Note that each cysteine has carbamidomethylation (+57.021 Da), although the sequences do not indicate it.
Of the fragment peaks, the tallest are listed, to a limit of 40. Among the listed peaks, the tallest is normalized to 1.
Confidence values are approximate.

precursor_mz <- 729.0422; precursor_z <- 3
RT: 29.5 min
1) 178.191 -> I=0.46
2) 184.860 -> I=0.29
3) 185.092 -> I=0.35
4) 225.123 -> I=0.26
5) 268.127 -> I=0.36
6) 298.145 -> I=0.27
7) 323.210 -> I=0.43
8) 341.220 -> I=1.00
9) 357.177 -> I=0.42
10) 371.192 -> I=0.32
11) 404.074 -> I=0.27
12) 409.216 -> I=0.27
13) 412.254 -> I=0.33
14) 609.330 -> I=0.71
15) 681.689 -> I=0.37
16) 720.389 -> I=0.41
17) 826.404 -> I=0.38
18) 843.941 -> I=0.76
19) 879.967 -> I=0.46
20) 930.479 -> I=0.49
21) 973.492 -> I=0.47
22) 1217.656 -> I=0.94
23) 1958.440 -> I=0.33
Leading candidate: AAPSTAPAEATPPKPGEAEAPPK
Chance of being right: 90%
Mods: none
Intensity explained: 59%
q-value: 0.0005
Neutral mass: 2184.105 Da
Order taken from the database: S4-A6, P7-T11, P12-G16, E17-E19, P21-K23
Interpreted peaks: {"internal PS": 185.092, "y3-H2O": 323.210, "y3": 341.220, "internal APST": 357.177, "y7^2": 371.192, "y4": 412.254, "y12^2": 609.330, "y21^3": 681.689, "y17^2": 843.941, "y20^2": 973.492, "y12": 1217.656}

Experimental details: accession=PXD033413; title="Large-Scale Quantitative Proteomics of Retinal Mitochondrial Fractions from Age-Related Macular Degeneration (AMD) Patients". The material is from Homo sapiens. Conditions of this sample: material: retinal pigment epithelium, organelle-enriched fraction; clinical group: no AMD (Minnesota Grading System stage 1). Proteins were digested with trypsin. The measurements were made on Orbitrap Fusion Lumos.